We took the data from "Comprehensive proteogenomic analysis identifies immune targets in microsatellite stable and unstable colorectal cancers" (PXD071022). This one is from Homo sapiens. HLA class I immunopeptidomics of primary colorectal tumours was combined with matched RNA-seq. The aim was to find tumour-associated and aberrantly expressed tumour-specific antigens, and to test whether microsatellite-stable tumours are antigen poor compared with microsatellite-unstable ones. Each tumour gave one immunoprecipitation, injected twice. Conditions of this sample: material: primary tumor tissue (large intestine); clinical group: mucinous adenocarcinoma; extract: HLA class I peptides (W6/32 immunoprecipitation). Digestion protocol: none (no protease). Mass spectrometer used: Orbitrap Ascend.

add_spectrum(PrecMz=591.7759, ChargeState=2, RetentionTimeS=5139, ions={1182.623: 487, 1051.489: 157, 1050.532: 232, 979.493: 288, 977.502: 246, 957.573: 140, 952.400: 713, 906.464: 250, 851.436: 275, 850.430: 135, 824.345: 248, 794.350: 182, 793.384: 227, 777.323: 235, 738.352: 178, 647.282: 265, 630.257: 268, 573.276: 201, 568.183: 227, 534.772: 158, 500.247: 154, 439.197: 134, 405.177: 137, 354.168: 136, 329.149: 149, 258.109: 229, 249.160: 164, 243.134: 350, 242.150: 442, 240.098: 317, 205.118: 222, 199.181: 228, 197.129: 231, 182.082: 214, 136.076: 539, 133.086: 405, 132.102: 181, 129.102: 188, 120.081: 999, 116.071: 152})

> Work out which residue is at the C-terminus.
Leucine or isoleucine, written L/I.

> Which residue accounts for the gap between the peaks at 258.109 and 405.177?
A gap of 147.068 fits phenylalanine (F), residue mass 147.068.

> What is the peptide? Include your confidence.
QEFQNFEQI (99%)

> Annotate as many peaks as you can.
120.081 = imm F | 132.102 = y1 | 240.098 = b2-H2O | 242.150 = y2-H2O | 243.134 = y2-NH3 | 258.109 = b2 | 405.177 = b3 | 630.257 = b5-NH3 | 647.282 = b5 | 777.323 = b6-NH3 | 794.350 = b6

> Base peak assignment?
Identity of m/z 120.081: imm F - the immonium ion of phenylalanine.

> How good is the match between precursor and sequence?
Calculated m/z 591.7749 implies an error of +1.6 ppm.

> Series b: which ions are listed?
b2, b3, b5 and b6.